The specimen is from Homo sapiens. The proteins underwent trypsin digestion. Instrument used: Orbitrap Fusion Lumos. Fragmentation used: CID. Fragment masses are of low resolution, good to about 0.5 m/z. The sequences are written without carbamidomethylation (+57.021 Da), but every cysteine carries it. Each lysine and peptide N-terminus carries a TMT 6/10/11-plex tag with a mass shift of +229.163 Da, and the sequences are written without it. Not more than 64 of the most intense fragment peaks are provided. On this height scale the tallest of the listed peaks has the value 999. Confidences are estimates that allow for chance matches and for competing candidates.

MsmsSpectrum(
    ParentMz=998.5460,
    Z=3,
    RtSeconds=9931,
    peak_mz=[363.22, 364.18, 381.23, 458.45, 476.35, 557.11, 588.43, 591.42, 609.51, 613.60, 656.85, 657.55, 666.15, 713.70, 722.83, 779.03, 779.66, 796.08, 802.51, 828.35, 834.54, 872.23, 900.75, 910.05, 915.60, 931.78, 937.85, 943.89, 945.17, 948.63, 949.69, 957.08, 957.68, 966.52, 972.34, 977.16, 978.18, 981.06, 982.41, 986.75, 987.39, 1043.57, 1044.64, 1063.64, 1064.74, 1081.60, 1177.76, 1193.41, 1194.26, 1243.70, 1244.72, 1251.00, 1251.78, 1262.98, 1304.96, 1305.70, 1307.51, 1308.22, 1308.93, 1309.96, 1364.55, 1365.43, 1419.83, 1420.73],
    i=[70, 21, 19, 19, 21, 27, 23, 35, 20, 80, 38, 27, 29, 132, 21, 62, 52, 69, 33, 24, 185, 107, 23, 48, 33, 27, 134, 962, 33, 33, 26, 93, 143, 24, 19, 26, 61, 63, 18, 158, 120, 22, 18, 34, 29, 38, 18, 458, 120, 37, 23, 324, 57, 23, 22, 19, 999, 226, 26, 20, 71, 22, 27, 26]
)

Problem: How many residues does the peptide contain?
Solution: 22 residues long.

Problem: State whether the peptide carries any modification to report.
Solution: Negative.

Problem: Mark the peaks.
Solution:
  381.23 y_3 +NTF
  966.52 y_6 +KDI
  1081.60 y_7 +D
  802.51 b_5
  915.60 b_6 +I
  1043.57 b_7 +Q
  1243.70 b_9 +SI
  779.03 b_12^2 +SLL
  957.08 b_15^2 +DQL
  1193.41 b_17^2 +DK
  1251.00 b_18^2 +D
  1307.51 b_19^2 +I
  1364.55 b_20^2 +N
  363.22 y_3-18
  476.35 y_4-18
  1063.64 y_7-18
  713.70 b_11-18^2
  1044.64 b_7 isotope
  1064.74 y_7-18 isotope
  1244.72 b_9 isotope

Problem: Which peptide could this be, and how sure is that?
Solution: VDNMIIQSISLLDQLDKDINTF (high, 99%)